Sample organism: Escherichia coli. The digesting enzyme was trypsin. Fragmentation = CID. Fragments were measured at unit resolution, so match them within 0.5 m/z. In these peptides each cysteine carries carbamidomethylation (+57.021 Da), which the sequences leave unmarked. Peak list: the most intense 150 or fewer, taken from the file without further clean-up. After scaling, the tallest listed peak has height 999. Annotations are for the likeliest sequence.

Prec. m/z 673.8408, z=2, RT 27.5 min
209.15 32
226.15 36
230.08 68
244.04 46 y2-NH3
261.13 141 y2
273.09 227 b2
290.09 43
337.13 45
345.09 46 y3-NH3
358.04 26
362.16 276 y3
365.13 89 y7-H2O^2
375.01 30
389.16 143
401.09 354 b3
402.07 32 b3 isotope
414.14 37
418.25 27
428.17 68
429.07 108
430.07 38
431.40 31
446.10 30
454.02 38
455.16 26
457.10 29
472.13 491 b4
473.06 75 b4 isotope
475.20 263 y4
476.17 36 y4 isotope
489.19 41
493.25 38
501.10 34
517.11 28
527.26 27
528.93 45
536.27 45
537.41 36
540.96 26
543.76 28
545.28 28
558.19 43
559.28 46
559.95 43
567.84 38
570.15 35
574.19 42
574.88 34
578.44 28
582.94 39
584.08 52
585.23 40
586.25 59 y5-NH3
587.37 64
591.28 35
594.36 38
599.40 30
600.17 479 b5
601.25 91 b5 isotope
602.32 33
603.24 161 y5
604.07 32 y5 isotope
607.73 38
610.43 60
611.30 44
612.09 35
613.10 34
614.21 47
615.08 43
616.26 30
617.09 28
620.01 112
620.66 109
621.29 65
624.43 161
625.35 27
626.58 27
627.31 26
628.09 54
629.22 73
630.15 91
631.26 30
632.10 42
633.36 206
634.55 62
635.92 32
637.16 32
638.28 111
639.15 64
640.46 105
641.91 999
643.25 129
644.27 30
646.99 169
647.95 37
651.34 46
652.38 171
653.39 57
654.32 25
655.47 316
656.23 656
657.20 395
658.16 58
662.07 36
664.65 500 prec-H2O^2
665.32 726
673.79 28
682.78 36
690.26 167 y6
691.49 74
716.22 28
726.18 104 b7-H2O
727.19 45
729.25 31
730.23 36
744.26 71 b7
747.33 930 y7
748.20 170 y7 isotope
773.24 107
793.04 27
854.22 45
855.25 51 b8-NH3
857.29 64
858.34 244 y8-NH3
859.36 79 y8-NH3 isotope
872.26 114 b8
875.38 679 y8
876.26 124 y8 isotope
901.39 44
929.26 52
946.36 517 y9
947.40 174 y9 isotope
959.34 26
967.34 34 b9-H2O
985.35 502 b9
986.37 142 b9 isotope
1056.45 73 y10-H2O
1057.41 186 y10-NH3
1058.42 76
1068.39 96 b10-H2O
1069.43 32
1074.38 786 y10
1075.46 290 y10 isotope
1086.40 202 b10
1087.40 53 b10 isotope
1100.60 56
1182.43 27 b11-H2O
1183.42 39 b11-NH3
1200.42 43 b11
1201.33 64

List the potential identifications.
[Delta:H(2)C(2)]-VM[Oxidation]QAQGSQLTNK
Certainty: 90%
Runners-up: none

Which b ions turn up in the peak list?
b2, b3, b4, b5, b7, b8, b9, b10 and b11.

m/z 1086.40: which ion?
The identity of the m/z 1086.40 peak is b10: the first 10 residues (VMQAQGSQLT), charge 1+.

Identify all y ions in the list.
y2, y3, y4, y5, y6, y7, y8, y9 and y10.